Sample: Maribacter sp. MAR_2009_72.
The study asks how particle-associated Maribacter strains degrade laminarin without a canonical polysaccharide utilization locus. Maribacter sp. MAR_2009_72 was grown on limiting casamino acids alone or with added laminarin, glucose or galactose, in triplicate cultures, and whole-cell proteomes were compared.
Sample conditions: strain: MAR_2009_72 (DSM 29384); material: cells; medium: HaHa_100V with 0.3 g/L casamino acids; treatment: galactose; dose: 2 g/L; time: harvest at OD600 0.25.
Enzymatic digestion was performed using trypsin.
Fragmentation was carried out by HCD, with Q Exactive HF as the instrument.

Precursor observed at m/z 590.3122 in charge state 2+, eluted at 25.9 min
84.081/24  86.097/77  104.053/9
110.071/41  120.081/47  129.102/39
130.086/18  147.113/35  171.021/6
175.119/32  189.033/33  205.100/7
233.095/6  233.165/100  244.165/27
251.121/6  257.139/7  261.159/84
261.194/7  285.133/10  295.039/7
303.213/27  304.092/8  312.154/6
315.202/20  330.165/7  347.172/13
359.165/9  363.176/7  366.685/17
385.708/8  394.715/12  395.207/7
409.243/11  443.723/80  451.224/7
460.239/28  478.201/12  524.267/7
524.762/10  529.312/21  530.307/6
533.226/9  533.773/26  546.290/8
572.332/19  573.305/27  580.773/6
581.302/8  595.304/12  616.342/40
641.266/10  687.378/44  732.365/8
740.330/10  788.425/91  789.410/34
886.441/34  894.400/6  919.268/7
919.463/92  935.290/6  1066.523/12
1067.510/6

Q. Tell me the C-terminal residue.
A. Arginine, R.

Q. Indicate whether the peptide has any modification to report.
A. Negative.

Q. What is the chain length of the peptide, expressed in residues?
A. 10 residues in total.

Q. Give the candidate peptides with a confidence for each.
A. {"IFMTASPEKR": "99%"}

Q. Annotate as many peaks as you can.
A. 84.081 -> immonium K-NH3, 86.097 -> immonium L/I, 104.053 -> immonium M, 120.081 -> immonium F, 175.119 -> y1, 205.100 -> int(MT-CO), 233.095 -> int(MT), 233.165 -> a2, 261.159 -> b2, 303.213 -> y2, 385.708 -> y7-H2O(2+), 394.715 -> y7(2+), 451.224 -> y8-H2O(2+), 460.239 -> y8(2+), 524.762 -> y9-H2O(2+), 529.312 -> y4, 533.773 -> y9(2+), 581.302 -> precursor-H2O(2+), 616.342 -> y5, 687.378 -> y6, 788.425 -> y7, 919.463 -> y8, 1066.523 -> y9

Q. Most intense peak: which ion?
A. The ion a2 gives the peak at m/z 233.165; it corresponds to the first 2 residues (IF), charge 1+, minus CO.

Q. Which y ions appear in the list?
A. y1, y2, y4, y5, y6, y7, y8 and y9.

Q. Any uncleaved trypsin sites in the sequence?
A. 1: after K9.